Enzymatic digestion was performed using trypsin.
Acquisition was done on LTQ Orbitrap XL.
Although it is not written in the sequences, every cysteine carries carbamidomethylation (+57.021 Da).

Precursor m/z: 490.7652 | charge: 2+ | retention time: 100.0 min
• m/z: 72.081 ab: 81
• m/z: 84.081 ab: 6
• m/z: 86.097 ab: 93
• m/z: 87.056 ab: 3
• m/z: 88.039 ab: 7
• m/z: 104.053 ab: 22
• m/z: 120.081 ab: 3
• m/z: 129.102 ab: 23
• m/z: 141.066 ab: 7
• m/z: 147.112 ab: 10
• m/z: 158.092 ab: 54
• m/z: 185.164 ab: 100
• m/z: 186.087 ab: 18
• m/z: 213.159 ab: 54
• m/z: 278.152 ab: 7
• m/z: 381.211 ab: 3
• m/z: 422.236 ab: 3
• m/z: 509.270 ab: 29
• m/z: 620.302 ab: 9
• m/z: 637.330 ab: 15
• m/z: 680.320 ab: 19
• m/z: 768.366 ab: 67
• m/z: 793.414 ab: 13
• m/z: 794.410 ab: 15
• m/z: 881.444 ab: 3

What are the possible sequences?
VLMQGAFSK
Confidence: 0.99
Runners-up: -

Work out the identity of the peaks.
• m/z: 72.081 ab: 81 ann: V immonium
• m/z: 84.081 ab: 6 ann: K-NH3 immonium
• m/z: 86.097 ab: 93 ann: L/I immonium
• m/z: 87.056 ab: 3 ann: ?
• m/z: 88.039 ab: 7 ann: ?
• m/z: 104.053 ab: 22 ann: M immonium
• m/z: 120.081 ab: 3 ann: F immonium
• m/z: 129.102 ab: 23 ann: y1-H2O
• m/z: 141.066 ab: 7 ann: ?
• m/z: 147.112 ab: 10 ann: y1
• m/z: 158.092 ab: 54 ann: internal QG-CO
• m/z: 185.164 ab: 100 ann: a2
• m/z: 186.087 ab: 18 ann: internal QG
• m/z: 213.159 ab: 54 ann: b2
• m/z: 278.152 ab: 7 ann: ?
• m/z: 381.211 ab: 3 ann: y3
• m/z: 422.236 ab: 3 ann: ?
• m/z: 509.270 ab: 29 ann: y5
• m/z: 620.302 ab: 9 ann: y6-NH3
• m/z: 637.330 ab: 15 ann: y6
• m/z: 680.320 ab: 19 ann: ?
• m/z: 768.366 ab: 67 ann: y7
• m/z: 793.414 ab: 13 ann: ?
• m/z: 794.410 ab: 15 ann: ?
• m/z: 881.444 ab: 3 ann: y8